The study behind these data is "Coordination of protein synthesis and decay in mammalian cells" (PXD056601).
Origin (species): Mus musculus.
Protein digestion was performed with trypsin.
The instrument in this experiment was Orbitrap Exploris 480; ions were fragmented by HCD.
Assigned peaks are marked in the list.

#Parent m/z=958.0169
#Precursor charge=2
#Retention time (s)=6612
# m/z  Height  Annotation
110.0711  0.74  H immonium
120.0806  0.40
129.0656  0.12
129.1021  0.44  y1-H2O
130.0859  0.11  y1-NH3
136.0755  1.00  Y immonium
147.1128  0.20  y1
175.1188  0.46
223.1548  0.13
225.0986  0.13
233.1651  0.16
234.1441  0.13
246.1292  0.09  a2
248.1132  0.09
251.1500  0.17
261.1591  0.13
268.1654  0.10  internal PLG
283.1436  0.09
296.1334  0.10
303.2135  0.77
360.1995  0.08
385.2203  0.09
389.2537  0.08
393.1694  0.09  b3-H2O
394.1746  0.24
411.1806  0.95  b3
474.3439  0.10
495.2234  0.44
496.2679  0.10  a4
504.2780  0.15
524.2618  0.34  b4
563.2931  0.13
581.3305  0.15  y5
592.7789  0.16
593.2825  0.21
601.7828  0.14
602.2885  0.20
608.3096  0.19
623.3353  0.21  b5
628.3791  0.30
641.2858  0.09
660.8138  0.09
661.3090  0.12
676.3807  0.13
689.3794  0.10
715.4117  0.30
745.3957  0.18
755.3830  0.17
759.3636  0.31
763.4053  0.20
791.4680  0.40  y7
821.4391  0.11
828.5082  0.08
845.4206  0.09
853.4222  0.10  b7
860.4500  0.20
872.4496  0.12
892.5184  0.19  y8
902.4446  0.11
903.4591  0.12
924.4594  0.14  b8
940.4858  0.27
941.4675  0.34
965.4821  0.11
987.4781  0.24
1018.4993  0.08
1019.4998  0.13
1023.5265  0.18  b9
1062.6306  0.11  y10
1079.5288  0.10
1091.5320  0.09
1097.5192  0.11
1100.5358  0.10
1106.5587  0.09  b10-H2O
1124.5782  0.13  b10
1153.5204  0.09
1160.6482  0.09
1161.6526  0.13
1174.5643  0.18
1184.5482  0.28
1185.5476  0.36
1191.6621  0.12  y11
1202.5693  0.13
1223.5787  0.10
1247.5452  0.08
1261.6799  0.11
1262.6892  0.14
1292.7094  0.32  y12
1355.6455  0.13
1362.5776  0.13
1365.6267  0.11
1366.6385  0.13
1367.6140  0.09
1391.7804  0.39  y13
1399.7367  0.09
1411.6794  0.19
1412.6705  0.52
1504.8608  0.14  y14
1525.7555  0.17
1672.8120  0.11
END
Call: C(cam)LHIVTEAVTPLGTYLK
Certainty: 0.99
Modified residues: carbamidomethylation on C1; Elemental formula: C87H143N21O25S; Precursor mass error: -4.8 ppm; Matched intensity: 35%; Bonds covered: 10 of 16; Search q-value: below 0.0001; Source protein: N-terminal kinase-like protein (Scyl1, Q9EQC5); Position in protein: 88-104; Neutral mass: 1914.019 Da
Probably mixed in: RLDSTGELDNTYIFYTSDNGYHTGQFSLPIDKR [z=4] - y1 175.1188, y2 303.2135, b3 385.2203, y5 628.3791, b7 759.3636, b8 872.4496, b9 987.4781, y10 1160.6482, b11 1202.5693, b12 1365.6267